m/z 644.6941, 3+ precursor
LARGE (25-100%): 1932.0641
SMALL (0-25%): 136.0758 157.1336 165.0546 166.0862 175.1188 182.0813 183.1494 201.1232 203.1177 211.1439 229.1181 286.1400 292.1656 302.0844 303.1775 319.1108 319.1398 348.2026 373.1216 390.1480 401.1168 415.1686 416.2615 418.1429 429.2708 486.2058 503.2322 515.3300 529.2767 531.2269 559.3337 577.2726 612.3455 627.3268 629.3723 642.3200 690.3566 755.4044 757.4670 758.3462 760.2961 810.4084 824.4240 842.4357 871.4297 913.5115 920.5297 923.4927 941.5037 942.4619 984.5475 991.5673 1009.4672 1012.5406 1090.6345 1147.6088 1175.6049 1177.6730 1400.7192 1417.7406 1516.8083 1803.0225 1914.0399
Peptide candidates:
1. EERNLLSVAYKNVIGAR - very strong
Elemental formula: C84H142N26O26
Theoretical neutral mass: 1931.0589 Da
Intensity explained: 64%
Cleavages seen: 12 of 16
Protein: 14-3-3 protein epsilon (YWHAE, P62258)
Residues: 40-56
Protein's organism: Homo sapiens
Order not fixed by the main ion series: E2-L5, G15-A16
Peak assignments: 175.1188: y1; 303.1775: y3; 416.2615: y4; 515.3300: y5; 629.3723: y6; 757.4670: y7; 920.5297: y8; 991.5673: y9; 1090.6345: y10; 1177.6730: y11; 1803.0225: y16; 642.3200: b5; 755.4044: b6; 842.4357: b7; 941.5037: b8; 1012.5406: b9; 1175.6049: b10; 1417.7406: b12; 1516.8083: b13; 612.3455: y6-NH3; 824.4240: b7-H2O; 923.4927: b8-H2O; 1400.7192: b12-NH3; 913.5115: a8; 984.5475: a9; 1147.6088: a10; 1932.0641: precursor; 136.0758: immonium Y

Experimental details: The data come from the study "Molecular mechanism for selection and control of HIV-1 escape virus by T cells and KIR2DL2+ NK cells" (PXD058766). The study's record names Homo sapiens and Human immunodeficiency virus 1. Proteolytic digestion was not part of the sample preparation. Data were collected on Q Exactive HF.